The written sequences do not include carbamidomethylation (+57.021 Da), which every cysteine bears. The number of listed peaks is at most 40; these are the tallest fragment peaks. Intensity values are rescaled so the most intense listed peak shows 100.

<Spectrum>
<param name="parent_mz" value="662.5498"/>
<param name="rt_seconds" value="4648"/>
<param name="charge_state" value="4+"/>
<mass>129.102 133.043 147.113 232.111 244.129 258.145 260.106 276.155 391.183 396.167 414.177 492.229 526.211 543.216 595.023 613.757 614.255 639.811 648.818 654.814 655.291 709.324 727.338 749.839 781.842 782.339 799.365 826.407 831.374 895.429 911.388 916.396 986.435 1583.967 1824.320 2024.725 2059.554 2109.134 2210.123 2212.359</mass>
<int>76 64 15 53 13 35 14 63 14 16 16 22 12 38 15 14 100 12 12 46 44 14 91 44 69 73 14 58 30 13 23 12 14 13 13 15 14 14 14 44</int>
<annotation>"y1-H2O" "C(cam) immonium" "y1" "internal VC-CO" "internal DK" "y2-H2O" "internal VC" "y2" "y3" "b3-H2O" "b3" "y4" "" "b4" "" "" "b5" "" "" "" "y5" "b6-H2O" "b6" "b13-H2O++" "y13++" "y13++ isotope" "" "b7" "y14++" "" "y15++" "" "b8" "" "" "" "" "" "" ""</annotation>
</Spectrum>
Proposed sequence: EFHEAIVCVGMDKSEIM(ox)YTDEK
Estimated probability: 0.60
Close rivals: EFHEAIVCVGM(ox)DKSEIMYTDEK (0.35)
The doubt is over which residue is modified.
Observed mass: 2646.170 Da

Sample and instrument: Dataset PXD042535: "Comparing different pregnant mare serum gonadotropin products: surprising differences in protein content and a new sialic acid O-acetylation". Material from Equus caballus was analysed. Sample conditions: material: pregnant mare serum gonadotropin product; product: company D. Peptides were produced with trypsin as the protease. MS used: Q Exactive.